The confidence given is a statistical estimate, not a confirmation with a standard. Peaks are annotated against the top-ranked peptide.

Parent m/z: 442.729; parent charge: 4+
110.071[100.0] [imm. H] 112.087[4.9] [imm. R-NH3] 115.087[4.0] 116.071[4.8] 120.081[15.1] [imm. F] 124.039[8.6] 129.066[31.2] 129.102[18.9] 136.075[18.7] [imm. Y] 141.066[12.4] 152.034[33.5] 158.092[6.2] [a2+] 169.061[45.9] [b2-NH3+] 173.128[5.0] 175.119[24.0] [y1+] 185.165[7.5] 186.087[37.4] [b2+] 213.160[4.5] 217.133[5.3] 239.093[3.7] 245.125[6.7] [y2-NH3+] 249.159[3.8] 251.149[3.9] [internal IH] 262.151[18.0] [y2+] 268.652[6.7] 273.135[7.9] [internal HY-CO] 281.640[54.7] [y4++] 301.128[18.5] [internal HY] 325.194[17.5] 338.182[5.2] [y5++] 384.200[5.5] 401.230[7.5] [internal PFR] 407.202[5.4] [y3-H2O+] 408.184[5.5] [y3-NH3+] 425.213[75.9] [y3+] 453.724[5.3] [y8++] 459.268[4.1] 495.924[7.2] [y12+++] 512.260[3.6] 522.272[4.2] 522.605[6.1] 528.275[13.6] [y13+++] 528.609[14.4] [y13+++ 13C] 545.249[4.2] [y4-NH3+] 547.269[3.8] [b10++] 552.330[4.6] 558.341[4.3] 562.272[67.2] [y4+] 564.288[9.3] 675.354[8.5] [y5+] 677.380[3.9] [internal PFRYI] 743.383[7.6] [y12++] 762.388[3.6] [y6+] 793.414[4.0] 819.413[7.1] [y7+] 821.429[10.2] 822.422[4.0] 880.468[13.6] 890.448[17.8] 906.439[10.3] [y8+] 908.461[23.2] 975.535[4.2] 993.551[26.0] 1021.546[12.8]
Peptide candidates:
- GQPFRYISGSIHYSR (confidence 0.99)
Molecular formula: C80H118N24O22; Share of listed intensity explained: 66%; Bond coverage: 10 of 14; From protein: Beta-galactosidase (GLB1, P16278); Protein's organism: Homo sapiens; Stretches of unproven order: G1-Q2, F4-I7

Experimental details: Sample from Homo sapiens. The sample: strain: EBV-transformed B-lymphoblastoid cell line; material: cells; medium: RPMI with 10% fetal calf serum; extract: HLA-DQ bound peptides, anti-DQ affinity purification and acid elution; method: nano-LC C18, Q Exactive data-dependent acquisition, positive mode. The fragments were produced by HCD.